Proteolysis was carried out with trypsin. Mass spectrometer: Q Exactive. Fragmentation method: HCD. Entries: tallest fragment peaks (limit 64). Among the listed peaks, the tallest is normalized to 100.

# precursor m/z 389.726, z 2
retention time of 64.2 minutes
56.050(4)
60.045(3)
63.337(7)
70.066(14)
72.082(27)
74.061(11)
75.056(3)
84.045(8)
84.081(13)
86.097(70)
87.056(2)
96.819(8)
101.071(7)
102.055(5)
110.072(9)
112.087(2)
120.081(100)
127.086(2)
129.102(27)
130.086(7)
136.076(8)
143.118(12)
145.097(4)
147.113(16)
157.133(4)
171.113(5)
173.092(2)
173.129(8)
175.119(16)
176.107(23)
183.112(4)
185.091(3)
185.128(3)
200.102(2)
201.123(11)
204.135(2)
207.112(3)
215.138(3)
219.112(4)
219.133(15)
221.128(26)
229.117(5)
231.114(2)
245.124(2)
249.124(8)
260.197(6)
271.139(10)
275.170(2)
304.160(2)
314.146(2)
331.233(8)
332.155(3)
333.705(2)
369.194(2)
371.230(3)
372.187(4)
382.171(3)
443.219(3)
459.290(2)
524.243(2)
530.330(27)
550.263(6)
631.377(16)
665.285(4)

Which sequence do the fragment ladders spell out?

At charge 2+, a precursor m/z of 389.726 gives a neutral mass of 777.437 Da.

y ions: C-terminus first, starting mass water plus a proton (19.018):
y1 147.113: +128.095 = K
y2 260.197: +113.084 = L/I
y3 331.233: +71.036 = A
y4 459.290: +128.057 = Q
y5 530.330: +71.040 = A
y6 631.377: +101.047 = T
Going from the last y ion to the whole peptide (MH+): 147.07 = F

The matching peptide is FTAQALK; 777.438 Da is its calculated mass. The masses do not tell L from I, so that choice is not read from the ladders.

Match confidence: near certain
Explained peaks:
74.061  Imm-T
84.045  Imm-Q-NH3
84.081  Imm-K-NH3
86.097  Imm-L/I
101.071  Imm-Q
120.081  Imm-F
129.102  y1-H2O
130.086  y1-NH3
145.097  int TA-CO
147.113  y1
157.133  int AL-CO
173.092  int TA
185.128  int AL
200.102  int AQ
221.128  a2
231.114  b2-H2O
249.124  b2
260.197  y2
271.139  int AQA
331.233  y3
372.187  int TAQA
459.290  y4
530.330  y5
631.377  y6